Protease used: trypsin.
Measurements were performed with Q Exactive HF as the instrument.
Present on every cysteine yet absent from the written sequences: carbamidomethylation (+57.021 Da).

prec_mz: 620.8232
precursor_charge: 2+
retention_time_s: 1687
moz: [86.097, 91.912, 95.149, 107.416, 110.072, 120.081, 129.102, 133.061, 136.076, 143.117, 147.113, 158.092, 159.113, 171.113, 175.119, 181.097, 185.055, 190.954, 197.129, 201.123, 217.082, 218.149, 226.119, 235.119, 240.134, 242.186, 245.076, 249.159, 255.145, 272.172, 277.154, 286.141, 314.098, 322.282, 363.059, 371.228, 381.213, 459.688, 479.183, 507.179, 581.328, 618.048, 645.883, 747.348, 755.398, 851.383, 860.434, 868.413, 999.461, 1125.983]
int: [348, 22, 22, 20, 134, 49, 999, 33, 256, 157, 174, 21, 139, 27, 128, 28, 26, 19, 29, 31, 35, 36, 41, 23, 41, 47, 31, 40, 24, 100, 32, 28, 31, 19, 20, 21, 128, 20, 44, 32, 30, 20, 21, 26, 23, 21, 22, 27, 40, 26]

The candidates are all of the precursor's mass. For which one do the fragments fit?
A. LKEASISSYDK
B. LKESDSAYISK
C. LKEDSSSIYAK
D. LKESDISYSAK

C, that is, LKEDSSSIYAK. Ion types: b and y; matched: 4 for A, 5 for B, 10 for C and 5 for D.

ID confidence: very high
What each peak is:
86.097 Imm-L/I
129.102 y1-H2O
136.076 Imm-Y
147.113 y1
201.123 y2-NH3
218.149 y2
242.186 b2
371.228 b3
381.213 y3
581.328 y5
747.348 b7
755.398 y7
860.434 b8
999.461 y9